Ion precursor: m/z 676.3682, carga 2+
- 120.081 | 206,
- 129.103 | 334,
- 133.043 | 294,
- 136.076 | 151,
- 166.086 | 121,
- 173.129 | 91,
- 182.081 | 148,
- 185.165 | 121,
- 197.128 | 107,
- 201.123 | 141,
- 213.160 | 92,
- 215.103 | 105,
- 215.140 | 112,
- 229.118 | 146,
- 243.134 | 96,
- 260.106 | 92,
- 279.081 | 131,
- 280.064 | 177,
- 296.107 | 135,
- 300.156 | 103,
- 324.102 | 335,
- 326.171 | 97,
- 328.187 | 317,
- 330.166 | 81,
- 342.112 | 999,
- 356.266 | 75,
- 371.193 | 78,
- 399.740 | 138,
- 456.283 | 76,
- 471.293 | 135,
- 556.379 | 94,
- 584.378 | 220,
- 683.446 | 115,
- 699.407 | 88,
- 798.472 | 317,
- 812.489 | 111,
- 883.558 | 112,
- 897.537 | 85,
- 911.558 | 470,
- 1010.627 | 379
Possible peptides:
1. KKDVIVDLVC(+57.02)Y (near certain, 99%)
Mods: carbamidomethylation on C10
Chemical formula: C61H102N14O18S
Precursor mass error: +0.1 ppm
Explained intensity: 69%
Cleavages seen: 7 of 10
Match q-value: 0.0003
Species: Caenorhabditis elegans
Order taken from the database: K1-V4
Ions assigned: 133.043 = immonium C(cam); 136.076 = immonium Y; 182.081 = y1; 185.165 = int VI-28; 201.123 = int DL-28; 213.160 = int VI; 215.103 = int DV; 229.118 = int DL; 260.106 = int VC(+57.02); 324.102 = y2-18; 328.187 = int DVI; 342.112 = y2; 399.740 = b7^2; 456.283 = b8^2; 471.293 = b4; 556.379 = a5; 584.378 = b5; 683.446 = b6; 798.472 = b7; 883.558 = a8; 911.558 = b8; 1010.627 = b9

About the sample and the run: Sample organism: Caenorhabditis elegans. Digestion of the proteins employed chymotrypsin.